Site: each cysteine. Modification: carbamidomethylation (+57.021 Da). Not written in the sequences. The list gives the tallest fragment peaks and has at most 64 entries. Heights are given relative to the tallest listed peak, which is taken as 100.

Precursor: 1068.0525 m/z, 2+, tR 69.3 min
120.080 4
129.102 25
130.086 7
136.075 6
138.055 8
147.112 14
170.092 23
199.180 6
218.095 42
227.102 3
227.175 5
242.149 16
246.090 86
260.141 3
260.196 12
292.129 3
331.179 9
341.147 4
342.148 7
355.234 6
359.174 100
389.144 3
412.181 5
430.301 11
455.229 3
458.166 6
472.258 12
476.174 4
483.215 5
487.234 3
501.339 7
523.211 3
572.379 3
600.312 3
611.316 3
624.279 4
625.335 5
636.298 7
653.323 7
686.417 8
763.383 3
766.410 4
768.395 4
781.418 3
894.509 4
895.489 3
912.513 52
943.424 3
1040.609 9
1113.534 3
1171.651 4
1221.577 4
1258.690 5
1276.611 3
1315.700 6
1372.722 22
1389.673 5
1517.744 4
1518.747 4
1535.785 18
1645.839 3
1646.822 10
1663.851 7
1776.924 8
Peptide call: NMIIQYGGSMKPENAAGLLK [secure, 99%]
PTMs: none
Chemical formula: C93H155N25O28S2
Intensity explained: 84%
Cleavages seen: 16 of 19
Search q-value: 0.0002
Protein: Triosephosphate isomerase (tpiA, Q73NB9)
Stretches of unproven order: N1-M2, P12-E13, G17-L18
Annotation: 129.102 y1-H2O | 130.086 y1-NH3 | 136.075 immonium Y | 147.112 y1 | 199.180 internal-II-CO | 218.095 a2 | 227.102 internal-PE | 227.175 internal-II | 242.149 internal-IQ | 246.090 b2 | 260.141 internal-MK | 260.196 y2 | 292.129 internal-QY | 331.179 a3 | 341.147 internal-PEN | 342.148 b3-NH3 | 355.234 internal-IIQ | 359.174 b3 | 412.181 internal-PENA | 430.301 y4 | 455.229 b4-NH3 | 472.258 b4 | 483.215 internal-PENAA | 501.339 y5 | 572.379 y6 | 600.312 b5 | 686.417 y7 | 763.383 b6 | 768.395 y15++ | 894.509 y9-H2O | 895.489 y9-NH3 | 912.513 y9 | 1040.609 y10 | 1171.651 y11 | 1258.690 y12 | 1315.700 y13 | 1372.722 y14 | 1518.747 y15-NH3 | 1535.785 y15 | 1645.839 y16-H2O | 1646.822 y16-NH3 | 1663.851 y16 | 1776.924 y17

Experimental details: The sample material stems from Treponema denticola ATCC 35405. Sample conditions: strain: ATCC 35405. Protein cleavage by trypsin. Acquired on Q Exactive.